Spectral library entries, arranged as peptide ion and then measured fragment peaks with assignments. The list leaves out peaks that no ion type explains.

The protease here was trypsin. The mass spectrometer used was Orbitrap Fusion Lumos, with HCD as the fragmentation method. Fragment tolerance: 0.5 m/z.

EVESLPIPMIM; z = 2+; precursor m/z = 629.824
201.15/0.45 [a2]
211.14/0.37 [b2-H2O]
229.11/1.00 [b2]
263.15/0.51 [y2]
340.22/0.28 [b3-H2O]
358.12/0.13 [b3]
427.15/0.38 [b4-H2O]
491.23/0.92 [y4]
492.16/0.39 [y4 isotope]
540.27/0.73 [b5-H2O]
541.19/0.34 [b5-H2O isotope]
558.28/0.45 [b5]
637.33/0.21 [b6-H2O]
655.29/0.21 [b6]
701.40/0.21 [y6]
750.36/0.24 [b7-H2O]
768.43/0.32 [b7]
769.38/0.14 [b7 isotope]
Certainty: 0.99